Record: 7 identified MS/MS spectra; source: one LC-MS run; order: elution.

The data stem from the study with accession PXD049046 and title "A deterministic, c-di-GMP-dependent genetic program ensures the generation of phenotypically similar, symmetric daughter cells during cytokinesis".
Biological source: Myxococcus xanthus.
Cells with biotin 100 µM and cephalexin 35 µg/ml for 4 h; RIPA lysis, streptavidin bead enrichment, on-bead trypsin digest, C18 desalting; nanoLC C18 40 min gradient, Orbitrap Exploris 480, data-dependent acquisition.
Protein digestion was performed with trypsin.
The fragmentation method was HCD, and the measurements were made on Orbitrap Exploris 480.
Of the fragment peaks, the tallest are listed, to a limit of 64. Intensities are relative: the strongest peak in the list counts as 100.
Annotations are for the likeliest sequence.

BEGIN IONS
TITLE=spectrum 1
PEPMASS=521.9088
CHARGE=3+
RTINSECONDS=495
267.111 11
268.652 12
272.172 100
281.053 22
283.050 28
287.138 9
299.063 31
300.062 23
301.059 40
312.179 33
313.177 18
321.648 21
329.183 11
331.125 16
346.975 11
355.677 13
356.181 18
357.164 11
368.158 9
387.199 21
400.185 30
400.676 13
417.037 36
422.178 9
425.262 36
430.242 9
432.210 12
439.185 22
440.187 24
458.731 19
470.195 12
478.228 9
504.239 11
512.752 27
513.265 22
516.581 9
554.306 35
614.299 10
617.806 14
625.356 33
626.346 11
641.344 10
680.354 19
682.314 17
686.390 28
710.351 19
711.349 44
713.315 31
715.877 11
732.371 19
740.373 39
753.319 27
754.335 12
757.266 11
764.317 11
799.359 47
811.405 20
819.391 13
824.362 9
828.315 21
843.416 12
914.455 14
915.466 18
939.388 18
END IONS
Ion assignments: 268.652 -> y4-H2O^2, 287.138 -> internal GTQ, 312.179 -> y2, 313.177 -> y5^2, 368.158 -> b7-H2O^2, 425.262 -> y3, 470.195 -> b9^2, 554.306 -> y4, 617.806 -> y11^2, 682.314 -> y12^2, 740.373 -> y6, 753.319 -> b7, 811.405 -> y7, 824.362 -> b8, 939.388 -> b9
Putative peptide: AEEHGTQADAEIHR - secure, 99%
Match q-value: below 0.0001 | Order not shown by the fragments: A1-E2, H4-Q7, H13-R14

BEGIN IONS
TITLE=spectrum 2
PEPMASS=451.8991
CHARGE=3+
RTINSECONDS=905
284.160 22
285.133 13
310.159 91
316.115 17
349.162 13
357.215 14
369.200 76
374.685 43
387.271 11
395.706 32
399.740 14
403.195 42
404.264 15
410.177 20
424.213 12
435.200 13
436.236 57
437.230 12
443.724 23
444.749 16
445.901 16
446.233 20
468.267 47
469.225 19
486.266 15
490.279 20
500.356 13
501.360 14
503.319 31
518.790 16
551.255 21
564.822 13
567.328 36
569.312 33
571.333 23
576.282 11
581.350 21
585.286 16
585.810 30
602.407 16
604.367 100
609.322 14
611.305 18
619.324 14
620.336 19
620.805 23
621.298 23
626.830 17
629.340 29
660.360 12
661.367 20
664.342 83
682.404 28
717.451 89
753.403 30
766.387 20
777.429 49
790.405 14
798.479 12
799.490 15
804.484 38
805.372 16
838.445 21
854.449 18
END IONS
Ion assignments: 404.264 -> y3, 445.901 -> precursor-H2O^3, 446.233 -> precursor-H2O^3 iso1, 567.328 -> y4, 576.282 -> y9-H2O^2, 585.286 -> y9^2, 620.805 -> y10^2, 753.403 -> y5, 854.449 -> y6
Putative peptide: LAEDATWYTRK - probable, 90%
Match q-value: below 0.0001 | Order not shown by the fragments: E3-A5, T9-K11

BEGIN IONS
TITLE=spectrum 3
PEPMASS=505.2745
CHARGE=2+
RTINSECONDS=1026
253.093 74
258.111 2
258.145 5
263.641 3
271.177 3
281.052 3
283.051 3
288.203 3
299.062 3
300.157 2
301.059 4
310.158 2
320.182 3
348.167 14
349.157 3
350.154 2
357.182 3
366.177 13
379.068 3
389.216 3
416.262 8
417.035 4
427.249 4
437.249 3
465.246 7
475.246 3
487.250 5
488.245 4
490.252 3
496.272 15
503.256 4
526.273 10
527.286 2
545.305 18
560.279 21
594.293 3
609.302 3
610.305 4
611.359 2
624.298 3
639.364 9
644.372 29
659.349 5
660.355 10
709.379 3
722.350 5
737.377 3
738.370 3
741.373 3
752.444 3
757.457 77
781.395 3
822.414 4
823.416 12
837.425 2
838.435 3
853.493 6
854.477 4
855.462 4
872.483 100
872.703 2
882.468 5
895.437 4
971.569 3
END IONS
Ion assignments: 253.093 -> b2, 271.177 -> y2-NH3, 288.203 -> y2, 348.167 -> b3-H2O, 366.177 -> b3, 416.262 -> y3, 437.249 -> a4, 465.246 -> b4, 496.272 -> precursor-H2O^2, 545.305 -> y4, 594.293 -> b5, 644.372 -> y5, 722.350 -> b6, 757.457 -> y6, 854.477 -> y7-H2O, 855.462 -> y7-NH3, 872.483 -> y7
Putative peptide: HDLVEQLR - secure, 99%
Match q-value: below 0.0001 | Order not shown by the fragments: L7-R8

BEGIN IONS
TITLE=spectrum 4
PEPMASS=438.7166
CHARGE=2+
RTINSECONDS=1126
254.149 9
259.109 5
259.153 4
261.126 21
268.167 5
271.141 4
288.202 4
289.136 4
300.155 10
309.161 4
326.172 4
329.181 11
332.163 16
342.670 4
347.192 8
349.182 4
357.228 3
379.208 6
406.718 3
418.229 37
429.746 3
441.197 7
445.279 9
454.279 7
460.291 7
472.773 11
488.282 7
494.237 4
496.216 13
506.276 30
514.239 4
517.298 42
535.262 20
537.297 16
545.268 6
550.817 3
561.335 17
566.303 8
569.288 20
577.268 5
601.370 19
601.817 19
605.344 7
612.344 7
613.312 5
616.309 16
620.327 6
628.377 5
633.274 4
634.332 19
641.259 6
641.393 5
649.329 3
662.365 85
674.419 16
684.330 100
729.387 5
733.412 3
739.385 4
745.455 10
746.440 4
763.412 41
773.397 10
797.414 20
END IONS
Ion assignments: 261.126 -> b2, 268.167 -> b3-CH4SO, 332.163 -> b3, 406.718 -> precursor-CH4SO^2, 545.268 -> y4, 616.309 -> y5, 633.274 -> b5, 729.387 -> y6
Putative peptide: M(ox)LAWDPK - probable, 90%
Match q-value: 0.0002 | Order not shown by the fragments: W4-D5, P6-K7
Looks chimeric with: SRPIDDIVAEAK [z=3] - 347.192 -> y3, 418.229 -> y4, 454.279 -> b4, 517.298 -> y5, 684.330 -> b6, 797.414 -> b7

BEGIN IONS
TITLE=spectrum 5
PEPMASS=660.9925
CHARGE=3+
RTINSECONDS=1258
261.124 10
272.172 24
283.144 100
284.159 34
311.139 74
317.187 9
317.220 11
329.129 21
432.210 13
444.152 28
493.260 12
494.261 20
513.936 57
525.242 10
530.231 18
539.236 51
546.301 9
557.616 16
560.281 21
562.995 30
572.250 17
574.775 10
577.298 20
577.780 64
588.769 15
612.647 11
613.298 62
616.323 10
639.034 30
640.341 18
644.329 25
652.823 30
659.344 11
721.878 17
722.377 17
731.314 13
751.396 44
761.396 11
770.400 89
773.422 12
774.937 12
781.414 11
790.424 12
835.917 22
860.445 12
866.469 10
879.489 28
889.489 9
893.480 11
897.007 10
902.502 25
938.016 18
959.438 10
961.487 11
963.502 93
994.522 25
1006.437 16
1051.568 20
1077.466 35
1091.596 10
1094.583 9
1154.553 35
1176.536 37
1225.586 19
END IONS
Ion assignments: 283.144 -> a2, 311.139 -> b2, 513.936 -> y14^3, 539.236 -> b4, 546.301 -> y10^2, 557.616 -> y15^3, 577.298 -> internal PYSTK, 640.341 -> y12^2, 721.878 -> y13^2, 722.377 -> y13^2 iso1, 770.400 -> y14^2, 835.917 -> y15^2, 963.502 -> y9, 1091.596 -> y10
Putative peptide: FYMPYSTKPSPHLDAAR - probable, 90%
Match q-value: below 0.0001 | Order not shown by the fragments: F1-Y2, S6-T7, P9-R17

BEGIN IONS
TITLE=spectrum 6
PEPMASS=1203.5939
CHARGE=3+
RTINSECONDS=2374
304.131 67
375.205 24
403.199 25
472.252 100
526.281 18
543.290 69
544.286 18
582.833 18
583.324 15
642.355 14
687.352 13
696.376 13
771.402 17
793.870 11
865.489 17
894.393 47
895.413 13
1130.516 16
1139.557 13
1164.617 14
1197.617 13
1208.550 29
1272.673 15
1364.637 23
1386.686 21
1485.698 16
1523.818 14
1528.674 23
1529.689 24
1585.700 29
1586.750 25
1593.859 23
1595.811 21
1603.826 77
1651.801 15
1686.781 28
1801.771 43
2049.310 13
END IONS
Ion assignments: 375.205 -> y3, 472.252 -> y4, 526.281 -> b10^2, 543.290 -> y5, 642.355 -> y6, 696.376 -> b14-H2O^2, 771.402 -> y7, 865.489 -> b8, 1528.674 -> y14, 1529.689 -> y14 iso1, 1585.700 -> y15, 1593.859 -> b16, 1801.771 -> y17
Putative peptide: RELPNAALDALASSLATLDTGPDDATEEEVAPEAR - probable, 90%
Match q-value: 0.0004 | Order not shown by the fragments: R1-L8, D9-A10, L11-A16, T17-L18, D19-T20, P22-E28, E33-R35

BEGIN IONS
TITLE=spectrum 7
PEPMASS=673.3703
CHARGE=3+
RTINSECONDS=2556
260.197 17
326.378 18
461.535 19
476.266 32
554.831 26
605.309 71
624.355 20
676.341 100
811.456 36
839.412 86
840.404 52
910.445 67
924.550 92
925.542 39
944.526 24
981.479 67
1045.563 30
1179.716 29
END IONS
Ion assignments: 476.266 -> y4, 554.831 -> b10^2, 605.309 -> y5, 676.341 -> y6, 811.456 -> b7, 839.412 -> y7, 910.445 -> y8, 924.550 -> b8, 981.479 -> y9, 1179.716 -> b11
Putative peptide: KLTEPELLLAAYAEVMAR - probable, 90%
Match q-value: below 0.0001 | Order not shown by the fragments: K1-L7, V15-R18